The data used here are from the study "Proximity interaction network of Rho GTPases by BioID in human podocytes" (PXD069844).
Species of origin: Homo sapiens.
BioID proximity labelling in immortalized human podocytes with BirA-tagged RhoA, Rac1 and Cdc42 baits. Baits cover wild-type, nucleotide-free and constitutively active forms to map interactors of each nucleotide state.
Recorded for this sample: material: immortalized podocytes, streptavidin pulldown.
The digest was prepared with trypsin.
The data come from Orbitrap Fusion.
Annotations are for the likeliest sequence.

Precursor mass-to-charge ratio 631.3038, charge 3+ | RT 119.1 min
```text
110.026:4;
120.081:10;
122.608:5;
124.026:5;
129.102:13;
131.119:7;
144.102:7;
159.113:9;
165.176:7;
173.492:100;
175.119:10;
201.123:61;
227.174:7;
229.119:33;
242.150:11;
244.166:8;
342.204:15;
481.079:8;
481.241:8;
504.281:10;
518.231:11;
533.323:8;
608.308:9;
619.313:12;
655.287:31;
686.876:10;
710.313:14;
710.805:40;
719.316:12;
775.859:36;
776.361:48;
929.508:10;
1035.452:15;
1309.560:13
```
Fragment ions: 175.119 -> y1 +R; 504.281 -> y4 +ESI; 619.313 -> y5 +D; 1035.452 -> y8 +DDK(+58.01); 518.231 -> y8^2; 1309.560 -> y10 +C(+58.01)L; 655.287 -> y10^2; 719.316 -> y11^2 +Q; 775.859 -> y12^2 +L; 229.119 -> b2 +DL; 342.204 -> b3 +I; 710.313 -> y11-18^2; 710.805 -> y11-17^2; 201.123 -> a2; 227.174 -> internal LI; 242.150 -> internal LQ; 776.361 -> y12^2 isotope
What it could be:
  DLILQC(+58.01)LDDK(+58.01)DESIR 70%
Precursor neutral mass: 1890.890 Da